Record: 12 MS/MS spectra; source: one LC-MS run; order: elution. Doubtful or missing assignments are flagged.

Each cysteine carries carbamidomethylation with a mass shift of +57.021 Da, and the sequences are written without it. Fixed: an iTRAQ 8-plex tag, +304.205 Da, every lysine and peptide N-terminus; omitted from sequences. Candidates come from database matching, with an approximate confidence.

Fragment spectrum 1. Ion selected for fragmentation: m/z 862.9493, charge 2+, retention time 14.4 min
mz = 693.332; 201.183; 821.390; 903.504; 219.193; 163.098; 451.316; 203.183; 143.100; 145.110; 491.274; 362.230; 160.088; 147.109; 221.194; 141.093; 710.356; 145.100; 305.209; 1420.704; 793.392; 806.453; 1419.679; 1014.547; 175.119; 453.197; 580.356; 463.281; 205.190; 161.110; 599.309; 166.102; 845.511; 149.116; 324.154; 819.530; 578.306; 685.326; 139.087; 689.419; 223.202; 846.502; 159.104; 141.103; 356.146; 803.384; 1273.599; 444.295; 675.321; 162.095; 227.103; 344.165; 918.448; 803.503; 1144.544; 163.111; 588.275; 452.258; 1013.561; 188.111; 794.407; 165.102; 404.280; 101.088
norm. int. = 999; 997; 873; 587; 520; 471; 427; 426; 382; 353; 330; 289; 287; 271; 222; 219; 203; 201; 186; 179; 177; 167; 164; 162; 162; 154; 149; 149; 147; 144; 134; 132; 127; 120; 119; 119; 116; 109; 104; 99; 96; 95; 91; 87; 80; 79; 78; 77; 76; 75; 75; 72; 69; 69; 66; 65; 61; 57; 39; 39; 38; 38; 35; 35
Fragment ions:
451.316	y1
580.356	y2
806.453	y4
903.504	y5
452.258	y5^2
362.230	b1
491.274	b2
578.306	b3
693.332	b4
821.390	b5
918.448	b6
1144.544	b8
1013.561	y6-H2O
675.321	b4-H2O
803.384	b5-H2O
463.281	a2
793.392	a5
324.154	internal PPE
356.146	internal PEE
453.197	internal PPEE
305.209	tag ion
Peptide call: GESDQPPEEK isolated at M+1, 0.99
Bonds covered: 8 of 9

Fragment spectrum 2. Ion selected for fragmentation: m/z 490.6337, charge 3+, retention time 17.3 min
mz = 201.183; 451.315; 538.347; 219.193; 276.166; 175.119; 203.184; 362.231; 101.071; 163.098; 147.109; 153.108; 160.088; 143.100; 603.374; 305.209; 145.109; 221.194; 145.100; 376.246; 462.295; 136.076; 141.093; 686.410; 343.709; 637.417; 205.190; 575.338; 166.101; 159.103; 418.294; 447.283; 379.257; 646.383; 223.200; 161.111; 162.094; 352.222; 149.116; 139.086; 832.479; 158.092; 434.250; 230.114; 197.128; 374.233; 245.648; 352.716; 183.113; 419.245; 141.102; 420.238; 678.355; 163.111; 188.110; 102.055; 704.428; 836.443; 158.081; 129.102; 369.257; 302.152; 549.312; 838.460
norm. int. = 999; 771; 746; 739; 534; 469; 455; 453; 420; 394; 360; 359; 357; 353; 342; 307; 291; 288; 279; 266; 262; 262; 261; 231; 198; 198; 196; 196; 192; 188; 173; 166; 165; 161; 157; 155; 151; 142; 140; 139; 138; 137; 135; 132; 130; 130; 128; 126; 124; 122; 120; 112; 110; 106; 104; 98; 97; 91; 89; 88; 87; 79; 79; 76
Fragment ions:
451.315	y1
538.347	y2
637.417	y3
362.231	b1
603.374	b3
704.428	b4
832.479	b5
374.233	y4-H2O^2
686.410	b4-H2O
462.295	a2
101.071	immonium Q
305.209	tag ion
Peptide call: GQLTQVSK isolated at M+1, 0.99
Bonds covered: 6 of 7

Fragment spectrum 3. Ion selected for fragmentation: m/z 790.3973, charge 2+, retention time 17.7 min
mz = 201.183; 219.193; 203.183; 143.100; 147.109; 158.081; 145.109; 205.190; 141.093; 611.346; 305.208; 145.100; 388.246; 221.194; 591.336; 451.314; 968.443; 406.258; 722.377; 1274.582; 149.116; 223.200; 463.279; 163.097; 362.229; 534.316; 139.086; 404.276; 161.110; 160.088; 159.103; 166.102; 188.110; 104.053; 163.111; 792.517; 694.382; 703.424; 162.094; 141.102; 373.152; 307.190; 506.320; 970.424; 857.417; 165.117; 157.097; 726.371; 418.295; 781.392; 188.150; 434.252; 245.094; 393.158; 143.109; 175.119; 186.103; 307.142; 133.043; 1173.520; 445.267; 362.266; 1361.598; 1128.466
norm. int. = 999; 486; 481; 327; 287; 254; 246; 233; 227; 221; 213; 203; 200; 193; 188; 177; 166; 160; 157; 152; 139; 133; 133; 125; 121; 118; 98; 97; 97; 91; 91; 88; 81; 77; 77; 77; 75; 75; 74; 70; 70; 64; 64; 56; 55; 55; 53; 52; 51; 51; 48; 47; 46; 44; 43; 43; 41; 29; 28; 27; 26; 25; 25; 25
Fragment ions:
451.314	y1
611.346	y2
726.371	y3
857.417	y4
1173.520	y8
406.258	b1
463.279	b2
534.316	b3
591.336	b4
722.377	b5
968.443	b7
1128.466	b8
445.267	b2-H2O
506.320	a3
694.382	a5
104.053	immonium M
133.043	immonium C(cam)
305.208	tag ion
Peptide call: TGAGMMDCK isolated at M+1, 0.99
Bonds covered: 8 of 8

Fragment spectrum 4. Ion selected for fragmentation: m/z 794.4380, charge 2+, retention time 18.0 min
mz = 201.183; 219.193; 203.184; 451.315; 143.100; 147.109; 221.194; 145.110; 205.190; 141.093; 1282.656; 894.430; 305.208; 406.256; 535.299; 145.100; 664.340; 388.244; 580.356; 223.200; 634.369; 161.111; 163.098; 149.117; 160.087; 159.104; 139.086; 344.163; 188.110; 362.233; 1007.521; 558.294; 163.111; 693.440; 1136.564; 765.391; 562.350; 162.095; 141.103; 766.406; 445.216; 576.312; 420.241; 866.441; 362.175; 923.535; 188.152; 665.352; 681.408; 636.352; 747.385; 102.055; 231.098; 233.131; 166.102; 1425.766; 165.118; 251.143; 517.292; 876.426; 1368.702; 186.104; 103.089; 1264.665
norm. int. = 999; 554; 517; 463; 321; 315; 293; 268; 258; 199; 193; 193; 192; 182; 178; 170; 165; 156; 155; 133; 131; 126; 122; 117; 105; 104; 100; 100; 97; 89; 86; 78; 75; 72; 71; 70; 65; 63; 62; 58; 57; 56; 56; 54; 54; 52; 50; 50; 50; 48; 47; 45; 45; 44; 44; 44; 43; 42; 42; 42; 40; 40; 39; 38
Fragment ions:
451.315	y1
580.356	y2
693.440	y3
923.535	y5
406.256	b1
535.299	b2
664.340	b3
765.391	b4
894.430	b5
1007.521	b6
1136.564	b7
562.350	y2-H2O
517.292	b2-H2O
747.385	b4-H2O
876.426	b5-H2O
636.352	a3
866.441	a5
102.055	immonium E
305.208	tag ion
Peptide call: TEETELEK isolated at M+1, 0.99
Bonds covered: 7 of 7

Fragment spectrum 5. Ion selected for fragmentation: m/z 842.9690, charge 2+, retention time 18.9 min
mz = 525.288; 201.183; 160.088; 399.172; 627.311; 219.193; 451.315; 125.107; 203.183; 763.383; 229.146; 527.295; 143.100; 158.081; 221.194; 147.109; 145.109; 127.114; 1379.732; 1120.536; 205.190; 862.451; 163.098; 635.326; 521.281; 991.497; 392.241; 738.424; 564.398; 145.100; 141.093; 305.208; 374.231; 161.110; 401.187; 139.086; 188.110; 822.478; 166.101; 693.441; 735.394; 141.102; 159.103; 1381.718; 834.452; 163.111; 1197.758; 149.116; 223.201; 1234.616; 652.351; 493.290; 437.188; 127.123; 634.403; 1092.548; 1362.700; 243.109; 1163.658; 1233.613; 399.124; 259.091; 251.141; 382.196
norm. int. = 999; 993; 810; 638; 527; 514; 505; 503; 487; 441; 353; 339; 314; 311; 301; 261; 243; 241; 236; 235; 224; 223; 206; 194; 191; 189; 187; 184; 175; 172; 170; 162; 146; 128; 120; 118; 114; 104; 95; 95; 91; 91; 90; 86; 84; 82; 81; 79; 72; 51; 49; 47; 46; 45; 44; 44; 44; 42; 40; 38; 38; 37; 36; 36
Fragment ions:
451.315	y1
564.398	y2
693.441	y3
822.478	y4
1163.658	y7
392.241	b1
521.281	b2
635.326	b3
763.383	b4
862.451	b5
991.497	b6
1120.536	b7
1233.613	b8
493.290	a2
834.452	a5
305.208	tag ion
1234.616	b8 isotope
Peptide call: SENQVEEIK isolated at M+1, 0.99
Bonds covered: 8 of 8

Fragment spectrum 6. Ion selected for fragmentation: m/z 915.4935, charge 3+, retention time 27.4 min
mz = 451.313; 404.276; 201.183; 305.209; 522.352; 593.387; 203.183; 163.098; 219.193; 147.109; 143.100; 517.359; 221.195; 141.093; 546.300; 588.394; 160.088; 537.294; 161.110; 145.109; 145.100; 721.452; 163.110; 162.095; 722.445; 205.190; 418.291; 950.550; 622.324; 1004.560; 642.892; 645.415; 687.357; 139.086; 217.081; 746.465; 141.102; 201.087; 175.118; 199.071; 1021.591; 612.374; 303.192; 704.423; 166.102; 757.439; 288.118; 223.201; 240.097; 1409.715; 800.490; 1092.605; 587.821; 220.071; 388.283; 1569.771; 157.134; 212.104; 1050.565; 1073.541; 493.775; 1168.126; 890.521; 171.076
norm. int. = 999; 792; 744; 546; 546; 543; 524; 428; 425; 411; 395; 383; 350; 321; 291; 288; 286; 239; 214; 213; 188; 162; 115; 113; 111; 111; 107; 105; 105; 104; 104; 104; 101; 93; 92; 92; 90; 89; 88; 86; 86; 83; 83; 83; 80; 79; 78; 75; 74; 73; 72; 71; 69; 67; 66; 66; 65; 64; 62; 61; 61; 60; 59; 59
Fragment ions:
451.313	y1
522.352	y2
593.387	y3
721.452	y4
950.550	y6
1021.591	y7
404.276	b1
517.359	b2
588.394	b3
645.415	b4
746.465	b5
890.521	b7
1004.560	b8
704.423	y4-NH3
288.118	internal SEA
305.209	tag ion
Peptide call: VIAGTGSNSTSEAIEATQQAAK isolated at M+2, 0.99
Bonds covered: 13 of 21

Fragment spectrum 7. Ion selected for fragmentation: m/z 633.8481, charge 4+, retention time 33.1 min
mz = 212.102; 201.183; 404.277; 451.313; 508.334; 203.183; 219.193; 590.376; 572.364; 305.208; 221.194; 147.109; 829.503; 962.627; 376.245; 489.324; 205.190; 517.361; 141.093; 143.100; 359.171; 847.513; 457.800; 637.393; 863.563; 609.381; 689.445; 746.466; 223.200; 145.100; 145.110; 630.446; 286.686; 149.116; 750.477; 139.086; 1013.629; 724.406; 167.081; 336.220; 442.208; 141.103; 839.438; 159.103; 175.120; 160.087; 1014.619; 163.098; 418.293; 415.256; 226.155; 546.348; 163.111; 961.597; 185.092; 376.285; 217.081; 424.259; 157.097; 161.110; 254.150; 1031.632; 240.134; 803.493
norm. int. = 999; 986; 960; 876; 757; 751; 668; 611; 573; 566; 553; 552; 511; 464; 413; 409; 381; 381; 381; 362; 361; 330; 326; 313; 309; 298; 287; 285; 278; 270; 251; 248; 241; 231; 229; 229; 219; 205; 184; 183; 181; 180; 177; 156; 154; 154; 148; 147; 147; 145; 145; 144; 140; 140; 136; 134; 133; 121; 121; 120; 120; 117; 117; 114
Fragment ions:
451.313	y1
508.334	y2
609.381	y3
724.406	y4
839.438	y5
376.245	b1
489.324	b2
590.376	b3
689.445	b4
746.466	b5
847.513	b6
1031.632	b8
572.364	b3-H2O
829.503	b6-H2O
1013.629	b8-H2O
359.171	internal PNF
305.208	tag ion
Peptide call: ALTVGTIAPNFTTTDDTGK isolated at M+1, 0.85; else ALTVGTIAPN[Deamidated]FTTTDDTGK, 0.15
Either deamidation, or the instrument picked a heavier isotope.
Bonds covered: 12 of 18

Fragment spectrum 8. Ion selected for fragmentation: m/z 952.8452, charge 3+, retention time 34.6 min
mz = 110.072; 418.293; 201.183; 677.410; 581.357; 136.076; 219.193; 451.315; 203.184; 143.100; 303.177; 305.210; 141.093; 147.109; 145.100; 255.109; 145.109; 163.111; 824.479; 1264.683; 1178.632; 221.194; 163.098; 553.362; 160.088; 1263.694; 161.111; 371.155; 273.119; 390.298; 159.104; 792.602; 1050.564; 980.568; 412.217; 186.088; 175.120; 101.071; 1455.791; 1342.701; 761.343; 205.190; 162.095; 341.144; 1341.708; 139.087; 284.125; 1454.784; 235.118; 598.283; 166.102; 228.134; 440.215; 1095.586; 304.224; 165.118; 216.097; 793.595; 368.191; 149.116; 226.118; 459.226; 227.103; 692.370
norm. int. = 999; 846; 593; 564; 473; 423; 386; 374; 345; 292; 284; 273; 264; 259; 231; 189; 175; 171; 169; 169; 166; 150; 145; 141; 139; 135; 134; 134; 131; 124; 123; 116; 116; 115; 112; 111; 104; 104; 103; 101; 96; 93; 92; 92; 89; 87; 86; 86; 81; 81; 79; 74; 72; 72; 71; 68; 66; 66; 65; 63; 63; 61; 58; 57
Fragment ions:
451.315	y1
677.410	y3
824.479	y4
980.568	y6
1095.586	y7
1263.694	y9
418.293	b1
581.357	b2
1050.564	b7
1178.632	b8
1341.708	b9
1454.784	b10
692.370	y10-NH3^2
390.298	a1
553.362	a2
227.103	internal PE
228.134	internal VQ
235.118	internal HP
284.125	internal PAD
341.144	internal PADG
371.155	internal PSGE
440.215	internal PADGV
598.283	internal PSGEVQ
101.071	immonium Q
110.072	immonium H
136.076	immonium Y
305.210	tag ion
1342.701	b9 isotope
1455.791	b10 isotope
Peptide call: IYPSGEVQYLHPADGVFPEK isolated at M+2, 0.99
Bonds covered: 12 of 19

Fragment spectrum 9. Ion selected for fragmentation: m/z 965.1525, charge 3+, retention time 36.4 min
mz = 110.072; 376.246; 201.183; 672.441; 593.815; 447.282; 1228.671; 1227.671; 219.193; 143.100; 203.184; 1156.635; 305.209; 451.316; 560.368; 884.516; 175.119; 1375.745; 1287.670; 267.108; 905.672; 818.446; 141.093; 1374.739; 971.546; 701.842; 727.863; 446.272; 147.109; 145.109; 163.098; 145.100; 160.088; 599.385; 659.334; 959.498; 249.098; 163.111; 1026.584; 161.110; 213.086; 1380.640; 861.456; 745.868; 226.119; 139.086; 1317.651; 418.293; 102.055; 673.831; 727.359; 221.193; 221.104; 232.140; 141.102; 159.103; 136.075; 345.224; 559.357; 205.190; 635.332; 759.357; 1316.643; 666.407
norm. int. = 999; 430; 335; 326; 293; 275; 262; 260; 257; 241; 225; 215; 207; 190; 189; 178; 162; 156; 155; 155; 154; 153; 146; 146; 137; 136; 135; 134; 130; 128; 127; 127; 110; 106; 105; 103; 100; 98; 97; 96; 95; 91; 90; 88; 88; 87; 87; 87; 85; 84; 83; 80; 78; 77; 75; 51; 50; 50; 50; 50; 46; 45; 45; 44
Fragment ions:
175.119	y1
232.140	y2
345.224	y3
446.272	y4
559.357	y5
672.441	y6
884.516	y8
971.546	y9
1156.635	y11
1227.671	y12
1374.739	y13
376.246	b1
447.282	b2
560.368	b3
1380.640	b10
759.357	b11^2
102.055	immonium E
110.072	immonium H
1228.671	y12 isotope
1375.745	y13 isotope
Peptide call: AALSM[Oxidation]NDLDEHFAGQSPDLLTIGR isolated at M+2, 0.98
Bonds covered: 15 of 23

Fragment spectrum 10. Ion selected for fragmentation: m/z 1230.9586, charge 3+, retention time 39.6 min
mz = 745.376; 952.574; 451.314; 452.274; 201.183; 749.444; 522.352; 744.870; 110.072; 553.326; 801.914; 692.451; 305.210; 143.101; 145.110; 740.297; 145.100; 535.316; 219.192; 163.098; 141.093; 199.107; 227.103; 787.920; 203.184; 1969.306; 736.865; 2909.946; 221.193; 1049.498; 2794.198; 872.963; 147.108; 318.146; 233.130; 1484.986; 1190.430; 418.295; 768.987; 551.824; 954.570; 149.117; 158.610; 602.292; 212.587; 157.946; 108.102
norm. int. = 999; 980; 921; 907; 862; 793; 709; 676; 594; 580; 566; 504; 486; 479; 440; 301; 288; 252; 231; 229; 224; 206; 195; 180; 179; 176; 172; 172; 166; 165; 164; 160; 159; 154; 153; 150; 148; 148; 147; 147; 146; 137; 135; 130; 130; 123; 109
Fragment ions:
451.314	y1
522.352	y2
692.451	y4
952.574	y6
452.274	b1
553.326	b2
749.444	b4
745.376	b10^2
801.914	b11^2
535.316	b2-H2O
199.107	internal TP
227.103	internal PE
110.072	immonium H
305.210	tag ion
Peptide call: FTPVPFHEDDLWSGYPEETNAPYGIAK isolated at M+2, 0.85
Bonds covered: 9 of 26

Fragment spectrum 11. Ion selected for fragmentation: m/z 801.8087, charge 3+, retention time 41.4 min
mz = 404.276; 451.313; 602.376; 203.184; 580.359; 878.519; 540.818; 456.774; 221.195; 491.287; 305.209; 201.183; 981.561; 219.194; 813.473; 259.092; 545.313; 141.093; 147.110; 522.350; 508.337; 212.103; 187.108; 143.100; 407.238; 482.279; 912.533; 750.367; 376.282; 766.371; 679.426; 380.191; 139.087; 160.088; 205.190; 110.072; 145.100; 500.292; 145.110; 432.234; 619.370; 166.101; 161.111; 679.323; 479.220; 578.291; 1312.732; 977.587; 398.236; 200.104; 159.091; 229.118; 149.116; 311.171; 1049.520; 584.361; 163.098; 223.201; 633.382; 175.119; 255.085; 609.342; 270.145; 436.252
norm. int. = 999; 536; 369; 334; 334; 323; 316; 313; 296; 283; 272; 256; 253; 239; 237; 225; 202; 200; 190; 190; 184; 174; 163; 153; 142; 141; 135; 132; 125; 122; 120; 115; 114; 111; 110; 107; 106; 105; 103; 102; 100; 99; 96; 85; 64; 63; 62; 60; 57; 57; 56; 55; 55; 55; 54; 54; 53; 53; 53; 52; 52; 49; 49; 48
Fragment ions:
451.313	y1
580.359	y2
679.426	y3
878.519	y5
977.587	y6
404.276	b1
602.376	b3
813.473	b5
912.533	b6
1312.732	b10
584.361	b3-H2O
981.561	b7-H2O
376.282	a1
311.171	internal PNV
398.236	internal VAQV
305.209	tag ion
Peptide call: VPTPNVSVVDLVAQVEK isolated at M+1, 0.99
Bonds covered: 10 of 16

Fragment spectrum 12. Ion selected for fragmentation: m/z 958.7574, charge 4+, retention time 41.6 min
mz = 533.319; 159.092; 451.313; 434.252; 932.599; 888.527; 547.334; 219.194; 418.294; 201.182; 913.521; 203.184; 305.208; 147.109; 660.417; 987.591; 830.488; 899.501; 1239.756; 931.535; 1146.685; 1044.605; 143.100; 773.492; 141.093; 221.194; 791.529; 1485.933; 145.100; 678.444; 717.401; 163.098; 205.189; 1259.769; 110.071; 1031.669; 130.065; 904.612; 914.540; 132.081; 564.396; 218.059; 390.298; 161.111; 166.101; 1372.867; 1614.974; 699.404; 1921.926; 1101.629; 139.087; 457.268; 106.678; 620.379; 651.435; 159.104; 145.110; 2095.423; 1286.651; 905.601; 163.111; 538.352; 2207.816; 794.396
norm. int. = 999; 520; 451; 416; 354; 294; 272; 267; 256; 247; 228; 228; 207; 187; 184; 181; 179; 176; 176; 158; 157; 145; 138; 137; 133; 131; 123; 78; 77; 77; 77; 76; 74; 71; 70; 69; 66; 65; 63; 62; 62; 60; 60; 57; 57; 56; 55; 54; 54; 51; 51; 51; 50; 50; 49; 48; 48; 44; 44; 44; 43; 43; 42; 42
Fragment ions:
451.313	y1
564.396	y2
678.444	y3
791.529	y4
904.612	y5
1239.756	y8
620.379	y8^2
899.501	y13^2
418.294	b1
533.319	b2
717.401	b4
830.488	b5
931.535	b6
1044.605	b7
1101.629	b8
699.404	b4-H2O
913.521	b6-H2O
390.298	a1
218.059	internal GC
110.071	immonium H
159.092	immonium W
305.208	tag ion
Peptide call: LDPSLTLGCGTWGGNSISENVEPTHLLNIK isolated at M+1, 0.70; else LDPSLTLGCGTWGGN[Deamidated]SISENVEPTHLLNIK, 0.20
Either deamidation, or the instrument picked a heavier isotope.

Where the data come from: The sample derives from Microcystis aeruginosa. The sample: strain: FACHB-905; material: cells; medium: BG-11 with varied phosphorus; time: 7 days; mixed conditions: phosphorus 5.4 mg/L (2 replicates), 0.054 mg/L (3 replicates), 0 mg/L (3 replicates); fraction: SCX fraction 8. The peptides result from digestion with trypsin. Setup: Q Exactive HF, HCD.